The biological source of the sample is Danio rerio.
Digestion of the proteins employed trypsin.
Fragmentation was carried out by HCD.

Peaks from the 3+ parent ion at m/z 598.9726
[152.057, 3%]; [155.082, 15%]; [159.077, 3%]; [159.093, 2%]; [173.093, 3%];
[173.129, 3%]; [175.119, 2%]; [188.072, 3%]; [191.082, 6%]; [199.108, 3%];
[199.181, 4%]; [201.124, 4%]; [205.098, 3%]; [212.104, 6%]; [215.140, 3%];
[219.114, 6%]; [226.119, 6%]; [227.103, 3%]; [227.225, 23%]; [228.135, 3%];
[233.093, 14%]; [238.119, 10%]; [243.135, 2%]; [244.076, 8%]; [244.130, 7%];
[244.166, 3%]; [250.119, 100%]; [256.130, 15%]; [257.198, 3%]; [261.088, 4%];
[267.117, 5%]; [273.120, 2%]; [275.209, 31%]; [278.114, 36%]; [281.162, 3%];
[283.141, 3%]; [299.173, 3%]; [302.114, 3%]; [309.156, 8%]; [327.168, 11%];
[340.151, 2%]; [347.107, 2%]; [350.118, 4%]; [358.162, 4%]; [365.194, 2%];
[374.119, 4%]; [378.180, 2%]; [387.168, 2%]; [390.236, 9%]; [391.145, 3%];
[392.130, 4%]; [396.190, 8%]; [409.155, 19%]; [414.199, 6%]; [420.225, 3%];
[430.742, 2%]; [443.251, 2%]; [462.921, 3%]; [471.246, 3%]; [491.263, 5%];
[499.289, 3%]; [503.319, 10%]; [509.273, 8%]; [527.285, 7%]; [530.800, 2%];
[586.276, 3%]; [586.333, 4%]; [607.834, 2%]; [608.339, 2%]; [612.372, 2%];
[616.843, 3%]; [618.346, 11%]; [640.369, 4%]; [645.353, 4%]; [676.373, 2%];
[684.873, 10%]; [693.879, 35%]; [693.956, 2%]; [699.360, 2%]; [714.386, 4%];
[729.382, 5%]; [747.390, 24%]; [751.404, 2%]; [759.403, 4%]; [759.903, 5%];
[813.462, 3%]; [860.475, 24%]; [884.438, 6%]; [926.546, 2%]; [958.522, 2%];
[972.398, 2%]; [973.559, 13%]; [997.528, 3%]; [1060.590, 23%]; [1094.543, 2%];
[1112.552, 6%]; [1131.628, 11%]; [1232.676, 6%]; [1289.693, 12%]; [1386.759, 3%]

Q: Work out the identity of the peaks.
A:
y2+ +KK: 275.209
y3+ +D: 390.236
y4+ +I: 503.319
y5+ +D: 618.346
y6+ +E: 747.390
y7+ +I: 860.475
y7++: 430.742
y8+ +L: 973.559
y9+ +S: 1060.590
y9++: 530.800
y10+ +A: 1131.628
y11+ +T: 1232.676
y11++: 616.843
y12+ +G: 1289.693
y12++: 645.353
y13+ +P: 1386.759
y13++: 693.879
y13+++: 462.921
y14++ +M: 759.403
b2+ +NY: 278.114
b3+ +M: 409.155
y2-H2O+: 257.198
y6-H2O+: 729.382
y6-H2O++: 365.194
y11-H2O++: 607.834
y13-H2O++: 684.873
b2-NH3+: 261.088
b3-H2O+: 391.145
b3-NH3+: 392.130
a2+: 250.119
int. PG: 155.082
int. GT: 159.077
int. TA: 173.093
int. SL-CO: 173.129
int. SL: 201.124
int. IE-CO: 215.140
int. PGT-H2O: 238.119
int. IE: 243.135
int. DK: 244.130
int. PGT: 256.130
int. PGTA: 327.168
int. IED-H2O: 340.151
int. IED: 358.162
int. MPGT: 387.168
int. PGTAS: 414.199
int. SLIE: 443.251
int. LIED: 471.246
int. PGTASL: 527.285
y11-H2O++ 13C: 608.339
y14++ 13C: 759.903

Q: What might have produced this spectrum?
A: NYMPGTASLIEDIDKK
Match confidence: very strong, 99%
Runners-up: nothing close